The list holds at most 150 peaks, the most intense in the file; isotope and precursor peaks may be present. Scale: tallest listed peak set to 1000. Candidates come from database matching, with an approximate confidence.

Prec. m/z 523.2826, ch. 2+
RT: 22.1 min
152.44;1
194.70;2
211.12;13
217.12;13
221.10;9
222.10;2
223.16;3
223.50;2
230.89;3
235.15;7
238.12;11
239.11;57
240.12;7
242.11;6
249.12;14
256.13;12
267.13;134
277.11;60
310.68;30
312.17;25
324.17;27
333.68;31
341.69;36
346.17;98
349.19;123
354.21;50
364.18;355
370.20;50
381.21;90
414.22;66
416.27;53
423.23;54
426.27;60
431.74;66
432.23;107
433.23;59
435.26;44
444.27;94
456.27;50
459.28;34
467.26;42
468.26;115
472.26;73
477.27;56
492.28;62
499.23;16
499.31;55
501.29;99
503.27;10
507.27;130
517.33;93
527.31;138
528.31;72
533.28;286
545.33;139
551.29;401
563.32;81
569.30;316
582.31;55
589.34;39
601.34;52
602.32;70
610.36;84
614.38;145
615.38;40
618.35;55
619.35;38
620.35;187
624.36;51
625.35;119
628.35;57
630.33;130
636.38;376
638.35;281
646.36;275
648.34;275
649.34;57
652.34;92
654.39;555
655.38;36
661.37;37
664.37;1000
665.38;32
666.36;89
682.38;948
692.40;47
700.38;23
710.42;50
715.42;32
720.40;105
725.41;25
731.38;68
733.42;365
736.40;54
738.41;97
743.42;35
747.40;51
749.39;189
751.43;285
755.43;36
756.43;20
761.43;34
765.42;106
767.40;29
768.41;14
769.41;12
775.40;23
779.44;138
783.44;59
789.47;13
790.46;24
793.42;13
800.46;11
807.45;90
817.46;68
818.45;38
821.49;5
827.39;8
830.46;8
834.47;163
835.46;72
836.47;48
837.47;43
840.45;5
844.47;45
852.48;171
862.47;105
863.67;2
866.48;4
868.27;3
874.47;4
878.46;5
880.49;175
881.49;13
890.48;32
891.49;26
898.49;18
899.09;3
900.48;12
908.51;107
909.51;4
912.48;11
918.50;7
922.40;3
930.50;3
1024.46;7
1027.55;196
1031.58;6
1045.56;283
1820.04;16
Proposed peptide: HTKTTLPTF, probability 99%
Theoretical neutral mass: 1044.5604 Da
Mass error: -9.3 ppm
Protein: Sorting nexin-5 (SNX5, Q9Y5X3)
Protein's organism: Homo sapiens
Precursor neutral mass: 1044.551 Da
Peak labels: y2 at 267.13, y3 at 364.18, y4 at 477.27, y7 at 807.45, y8 at 908.51, b2 at 239.11, b4 at 468.26, b5 at 569.30, b6 at 682.38, b6++ at 341.69, b7 at 779.44, b8 at 880.49, y2-H2O at 249.12, y3-H2O at 346.17, y6-H2O at 661.37, y7-H2O at 789.47, y8-H2O at 890.48, b2-H2O at 221.10, b3-H2O at 349.19, b5-H2O at 551.29, b6-H2O at 664.37, b7-H2O at 761.43, b7-H2O++ at 381.21, b8-H2O at 862.47, b8-H2O++ at 431.74, b8-NH3++ at 432.23, a2 at 211.12, a6 at 654.39, a7 at 751.43, a8 at 852.48, precursor at 1045.56, int. KTTL at 444.27, b2-H2O 13C at 222.10, b2 13C at 240.12, a6 13C at 655.38, b6-H2O 13C at 665.38, b8 13C at 881.49, y8-H2O 13C at 891.49, y8 13C at 909.51

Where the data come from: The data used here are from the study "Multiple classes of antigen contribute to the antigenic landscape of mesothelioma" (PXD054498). The analysed material came from Homo sapiens. Sample conditions: material: pleural effusion cells; clinical group: epithelioid malignant pleural mesothelioma; extract: HLA class I peptides (W6/32 immunoprecipitation). The peptides were measured without protease digestion. Instrument | Bruker Daltonics timsTOF series.